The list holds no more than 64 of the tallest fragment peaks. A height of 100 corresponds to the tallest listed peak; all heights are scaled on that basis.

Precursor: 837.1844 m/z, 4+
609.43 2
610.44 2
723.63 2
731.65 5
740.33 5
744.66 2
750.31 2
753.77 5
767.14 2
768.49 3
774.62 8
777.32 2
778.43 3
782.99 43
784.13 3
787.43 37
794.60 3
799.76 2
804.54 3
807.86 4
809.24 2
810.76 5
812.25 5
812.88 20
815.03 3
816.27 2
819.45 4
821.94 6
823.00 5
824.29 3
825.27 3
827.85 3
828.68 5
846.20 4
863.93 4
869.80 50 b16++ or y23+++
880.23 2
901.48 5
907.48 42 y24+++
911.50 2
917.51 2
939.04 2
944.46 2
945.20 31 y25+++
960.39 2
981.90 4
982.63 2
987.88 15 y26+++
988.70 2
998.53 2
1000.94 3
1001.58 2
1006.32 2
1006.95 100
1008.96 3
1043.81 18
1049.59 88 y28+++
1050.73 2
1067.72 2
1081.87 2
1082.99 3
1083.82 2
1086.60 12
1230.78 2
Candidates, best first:
1. VTQGQLLATLENDRAQAGYYEIESQVAHLK, 99%
Calculated mass: 3344.7001 Da
Precursor error: +2.5 ppm
Share of listed intensity explained: 36%
Measured neutral mass: 3344.708 Da
Stretches of unproven order: V1-T2, Q3-G4, L7-K30

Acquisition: Organisms in this study: Bathymodiolus thermophilus and Bathymodiolus azoricus. Sample conditions: material: gill tissue. Peptides were produced with trypsin as the protease. MS2 resolution: low (0.5 m/z tolerance).